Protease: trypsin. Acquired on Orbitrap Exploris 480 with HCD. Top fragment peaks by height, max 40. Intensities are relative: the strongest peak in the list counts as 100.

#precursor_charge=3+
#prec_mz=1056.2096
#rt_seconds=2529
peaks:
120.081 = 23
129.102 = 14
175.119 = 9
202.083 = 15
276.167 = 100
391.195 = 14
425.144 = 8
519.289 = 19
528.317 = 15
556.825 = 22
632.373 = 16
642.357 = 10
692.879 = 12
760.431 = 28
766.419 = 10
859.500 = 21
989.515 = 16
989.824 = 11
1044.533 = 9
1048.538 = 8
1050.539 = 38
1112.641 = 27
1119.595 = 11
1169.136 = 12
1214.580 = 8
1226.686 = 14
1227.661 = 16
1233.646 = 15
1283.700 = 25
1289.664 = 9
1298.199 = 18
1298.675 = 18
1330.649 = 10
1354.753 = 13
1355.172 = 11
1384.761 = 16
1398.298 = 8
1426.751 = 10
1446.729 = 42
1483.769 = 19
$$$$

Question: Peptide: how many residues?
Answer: A total of 30 residues.

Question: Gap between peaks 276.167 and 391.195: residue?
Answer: The gap comes to 115.028. The residue that fits is aspartate (D), residue mass 115.027.

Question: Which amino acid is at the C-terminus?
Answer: That is arginine (R).

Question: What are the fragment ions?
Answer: immonium F at 120.081; y1 at 175.119; b2 at 202.083; y2 at 276.167; y3 at 391.195; y4 at 519.289; y9(2+) at 528.317; y10(2+) at 556.825; y5 at 632.373; y12(2+) at 642.357; y13(2+) at 692.879; y6 at 760.431; y14(2+) at 766.419; y7 at 859.500; precursor-NH3(3+) at 1050.539; y10 at 1112.641; y11 at 1226.686; y12 at 1283.700; b13 at 1330.649; y13 at 1384.761

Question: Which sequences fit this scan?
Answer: SNGGGSLEEVRLMTGFFTGNGPVVQIKDTR, 0.99

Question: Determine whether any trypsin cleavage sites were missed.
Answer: It contains 2, located after R11 and K27.